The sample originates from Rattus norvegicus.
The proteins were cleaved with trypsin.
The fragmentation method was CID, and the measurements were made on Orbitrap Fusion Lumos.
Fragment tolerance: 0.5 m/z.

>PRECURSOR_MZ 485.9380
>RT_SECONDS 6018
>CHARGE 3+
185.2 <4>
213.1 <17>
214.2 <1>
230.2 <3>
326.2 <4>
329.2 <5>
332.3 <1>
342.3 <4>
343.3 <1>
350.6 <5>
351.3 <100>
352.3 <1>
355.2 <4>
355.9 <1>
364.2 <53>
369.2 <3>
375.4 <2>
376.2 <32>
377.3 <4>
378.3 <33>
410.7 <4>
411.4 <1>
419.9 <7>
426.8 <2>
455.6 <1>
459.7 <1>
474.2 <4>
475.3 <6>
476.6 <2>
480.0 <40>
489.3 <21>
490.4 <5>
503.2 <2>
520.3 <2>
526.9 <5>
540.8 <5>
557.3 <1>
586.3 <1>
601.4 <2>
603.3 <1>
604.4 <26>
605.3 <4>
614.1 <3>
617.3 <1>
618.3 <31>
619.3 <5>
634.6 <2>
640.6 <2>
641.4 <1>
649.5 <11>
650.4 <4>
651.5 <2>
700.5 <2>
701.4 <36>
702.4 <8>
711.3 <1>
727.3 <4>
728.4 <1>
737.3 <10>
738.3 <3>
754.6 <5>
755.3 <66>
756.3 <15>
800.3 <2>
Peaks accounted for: 376.2 [y1] | 489.3 [y2] | 604.4 [y3] | 701.4 [y4] | 351.3 [y4 2+] | 419.9 [y5 2+] | 618.3 [b3] | 755.3 [b4] | 378.3 [b4 2+] | 426.8 [b5 2+] | 540.8 [b7 2+] | 737.3 [b4-H2O] | 480.0 [precursor-H2O 3+] | 377.3 [y1 isotope] | 490.4 [y2 isotope] | 605.3 [y3 isotope] | 619.3 [b3 isotope] | 702.4 [y4 isotope] | 738.3 [b4-H2O isotope] | 756.3 [b4 isotope]
ID: (+229.16)-IC(+57.02)DHPDIK(+229.16)
Estimated confidence: confident, 99%
Next best: n/a
Modified residues: a TMT 6/10/11-plex tag on the N-terminus, carbamidomethylation on C2 and a TMT 6/10/11-plex tag on K8; Calculated monoisotopic mass: 1454.7957 Da; Precursor mass error: -2.4 ppm; Intensity explained: 71%; Backbone bonds with an ion: 5 of 7; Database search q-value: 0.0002; Taxon: Rattus norvegicus; Observed mass: 1454.792 Da; Termini: one end was not made by the enzyme; Residues the ladder does not order: I1-D3